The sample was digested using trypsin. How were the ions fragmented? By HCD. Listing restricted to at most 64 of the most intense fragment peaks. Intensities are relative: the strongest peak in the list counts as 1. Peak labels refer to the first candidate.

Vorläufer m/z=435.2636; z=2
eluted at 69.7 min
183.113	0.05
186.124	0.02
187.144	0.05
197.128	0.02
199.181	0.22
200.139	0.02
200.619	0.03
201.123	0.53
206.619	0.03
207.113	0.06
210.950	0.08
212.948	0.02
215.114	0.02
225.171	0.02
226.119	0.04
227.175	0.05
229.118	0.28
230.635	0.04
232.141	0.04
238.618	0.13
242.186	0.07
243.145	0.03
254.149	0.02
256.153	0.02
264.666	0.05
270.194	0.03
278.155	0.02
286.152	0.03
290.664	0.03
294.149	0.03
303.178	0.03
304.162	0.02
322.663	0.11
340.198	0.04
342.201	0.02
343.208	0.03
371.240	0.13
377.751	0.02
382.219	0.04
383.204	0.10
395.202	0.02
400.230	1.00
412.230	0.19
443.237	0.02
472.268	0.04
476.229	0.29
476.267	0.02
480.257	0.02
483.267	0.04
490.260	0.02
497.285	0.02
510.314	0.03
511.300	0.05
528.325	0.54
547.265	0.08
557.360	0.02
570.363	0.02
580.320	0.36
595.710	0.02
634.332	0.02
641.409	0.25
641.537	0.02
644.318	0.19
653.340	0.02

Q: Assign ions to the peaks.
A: 400.230: y4; 528.325: y5; 201.123: a2; 229.118: b2; 641.409: y6; 199.181: internal-LI-CO; 383.204: y4-NH3; 242.186: internal-IK; 264.666: y5(2+); 227.175: internal-LI; 511.300: y5-NH3; 382.219: y4-H2O; 232.141: y2; 226.119: internal-PAG; 303.178: y3; 286.152: y3-NH3; 200.619: y4(2+); 256.153: y5-NH3(2+); 377.751: y7(2+); 215.114: y2-NH3; 342.201: b3

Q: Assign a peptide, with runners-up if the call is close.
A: DLIKPAGR 99%